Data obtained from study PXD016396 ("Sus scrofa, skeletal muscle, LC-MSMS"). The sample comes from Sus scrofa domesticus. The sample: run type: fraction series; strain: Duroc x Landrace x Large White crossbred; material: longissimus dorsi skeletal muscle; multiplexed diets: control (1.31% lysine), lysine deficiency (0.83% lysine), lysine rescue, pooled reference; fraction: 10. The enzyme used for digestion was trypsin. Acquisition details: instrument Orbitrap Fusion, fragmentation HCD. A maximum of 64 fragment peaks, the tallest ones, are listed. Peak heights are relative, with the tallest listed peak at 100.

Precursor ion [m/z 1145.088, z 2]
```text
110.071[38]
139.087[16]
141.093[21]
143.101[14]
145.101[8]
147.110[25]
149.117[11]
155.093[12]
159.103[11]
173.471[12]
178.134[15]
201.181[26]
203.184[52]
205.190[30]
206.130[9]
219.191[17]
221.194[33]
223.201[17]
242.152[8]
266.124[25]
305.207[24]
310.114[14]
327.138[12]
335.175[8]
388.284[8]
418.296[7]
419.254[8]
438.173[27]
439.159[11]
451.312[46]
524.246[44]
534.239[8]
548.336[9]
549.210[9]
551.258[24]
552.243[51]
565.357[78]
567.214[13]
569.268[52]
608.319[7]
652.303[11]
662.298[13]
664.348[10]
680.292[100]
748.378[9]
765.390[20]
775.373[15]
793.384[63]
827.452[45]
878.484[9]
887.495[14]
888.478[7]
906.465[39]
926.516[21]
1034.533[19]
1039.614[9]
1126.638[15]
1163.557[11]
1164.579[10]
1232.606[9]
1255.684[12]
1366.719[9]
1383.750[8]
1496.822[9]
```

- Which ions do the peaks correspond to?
  451.312 y(1) +K(+304.21); 565.357 y(2) +N; 827.452 y(4) +FD; 926.516 y(5) +V; 1039.614 y(6) +L; 1126.638 y(7) +S; 1255.684 y(8) +E; 1383.750 y(9) +Q; 1496.822 y(10) +L; 552.243 b(5); 680.292 b(6) +Q; 793.384 b(7) +L; 906.465 b(8) +L; 1034.533 b(9) +Q; 1163.557 b(10) +E; 548.336 y(2)-NH3; 1366.719 y(9)-NH3; 534.239 b(5)-H2O; 662.298 b(6)-H2O; 775.373 b(7)-H2O; 1232.606 b(11)-H2O; 524.246 a(5); 652.303 a(6); 765.390 a(7); 266.124 internal-HQ; 310.114 internal-GDH; 438.173 internal-GDHQ; 439.159 internal-EGDH; 110.071 Imm-H

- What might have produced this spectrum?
  LEGDHQLLQESLVFDNK(+304.21), probable, 90%

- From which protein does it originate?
  Actinin alpha 3 (ACTN3, A0A5G2QU26), residues 705 to 721 (other genes whose proteins hold it: 13).

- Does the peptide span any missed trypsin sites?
  Missed cleavages: none.

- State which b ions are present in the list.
  b5, b6, b7, b8, b9 and b10.

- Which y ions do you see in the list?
  y1, y2, y4, y5, y6, y7, y8, y9 and y10.